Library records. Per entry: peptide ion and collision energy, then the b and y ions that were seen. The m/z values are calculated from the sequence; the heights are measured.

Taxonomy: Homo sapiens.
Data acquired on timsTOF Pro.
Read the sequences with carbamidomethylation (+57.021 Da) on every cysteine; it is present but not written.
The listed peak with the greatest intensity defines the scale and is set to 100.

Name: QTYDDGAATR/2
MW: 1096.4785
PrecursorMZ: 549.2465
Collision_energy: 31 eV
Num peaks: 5
347.204 11 y_3
475.262 44 y_5
590.289 86 y_6
705.316 79 y_7
868.380 100 y_8

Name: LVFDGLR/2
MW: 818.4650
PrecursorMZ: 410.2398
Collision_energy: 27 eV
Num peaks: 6
213.160 16 b_2
345.224 42 y_3
460.251 16 y_4
475.255 21 b_4
607.320 100 y_5
706.388 28 y_6

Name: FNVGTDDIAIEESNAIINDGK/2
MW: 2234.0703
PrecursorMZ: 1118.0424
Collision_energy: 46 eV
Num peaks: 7
433.204 47 y_4
546.288 72 y_5
730.409 67 y_7
844.452 100 y_8
931.484 44 y_9
1189.570 24 y_11
1302.654 44 y_12

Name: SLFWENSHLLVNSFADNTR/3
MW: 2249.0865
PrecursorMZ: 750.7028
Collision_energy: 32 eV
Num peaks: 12
462.712 76 y_8²⁺
501.227 100 b_8²⁺
505.237 51 y_4
534.271 48 b_4
723.342 34 y_6
810.374 23 y_7
858.919 60 y_15²⁺
924.417 32 y_8
951.958 89 y_16²⁺
1001.448 36 b_8
1023.485 31 y_9
1025.493 26 y_17²⁺

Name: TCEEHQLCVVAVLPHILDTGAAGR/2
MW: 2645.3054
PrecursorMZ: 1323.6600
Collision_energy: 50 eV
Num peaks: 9
262.086 59 b_2
532.284 41 y_6
647.311 20 y_7
898.372 100 b_7
1107.591 42 y_11
1220.675 31 y_12
1327.577 7 b_11
1390.780 71 y_14
1539.729 42 b_13

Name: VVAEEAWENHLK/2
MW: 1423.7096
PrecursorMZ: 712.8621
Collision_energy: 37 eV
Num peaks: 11
270.181 100 b_3
397.256 40 y_3
511.299 56 y_4
599.304 44 b_6
640.341 36 y_5
785.383 44 b_7
826.421 67 y_6
897.458 39 y_7
1026.500 39 y_8
1155.543 57 y_9
1226.580 28 y_10

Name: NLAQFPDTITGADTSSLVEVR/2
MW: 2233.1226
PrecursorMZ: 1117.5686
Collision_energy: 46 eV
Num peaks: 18
403.230 46 y_3
427.230 100 b_4
502.298 42 y_4
574.298 51 b_5
615.382 44 y_5
702.414 56 y_6
786.378 42 b_7
789.446 17 y_7
887.426 37 b_8
890.494 45 y_8
1000.510 16 b_9
1005.521 34 y_9
1076.558 35 y_10
1101.557 35 b_10
1133.580 53 y_11
1234.627 36 y_12
1344.643 20 b_13
1660.839 20 y_16

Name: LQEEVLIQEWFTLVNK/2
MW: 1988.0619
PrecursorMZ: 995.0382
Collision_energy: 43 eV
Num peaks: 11
360.224 97 y_3
371.193 74 b_3
473.308 51 y_4
599.304 65 b_5
712.388 82 b_6
825.472 93 b_7
907.504 97 y_7
953.530 62 b_8
1036.546 87 y_8
1164.605 82 y_9
1618.884 100 y_13

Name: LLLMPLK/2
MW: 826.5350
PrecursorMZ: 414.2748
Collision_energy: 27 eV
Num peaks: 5
260.197 69 y_2
357.250 48 y_3
488.290 22 y_4
601.374 54 y_5
714.458 100 y_6

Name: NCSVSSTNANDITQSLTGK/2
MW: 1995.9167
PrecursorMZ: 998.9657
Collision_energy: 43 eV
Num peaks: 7
633.357 100 y_6
734.404 57 y_7
847.488 89 y_8
921.373 57 b_9
1147.595 81 y_11
1362.686 80 y_13
1635.818 86 y_16

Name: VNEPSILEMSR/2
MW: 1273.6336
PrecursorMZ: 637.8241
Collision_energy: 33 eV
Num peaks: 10
214.119 100 b_2
343.161 42 b_3
393.191 42 y_3
522.234 20 y_4
635.318 4 y_5
748.402 19 y_6
835.434 20 y_7
932.487 39 y_8
1061.530 19 y_9
1175.573 39 y_10

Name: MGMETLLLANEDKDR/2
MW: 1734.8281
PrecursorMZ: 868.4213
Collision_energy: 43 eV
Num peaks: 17
320.110 84 b_3
449.152 56 b_4
533.268 47 y_4
550.200 100 b_5
662.310 74 y_5
663.284 35 b_6
776.353 62 y_6
776.368 74 b_7
847.390 75 y_7
889.452 18 b_8
960.474 87 y_8
960.489 39 b_9
1073.559 60 y_9
1074.532 35 b_10
1186.643 44 y_10
1287.690 52 y_11
1561.724 46 b_14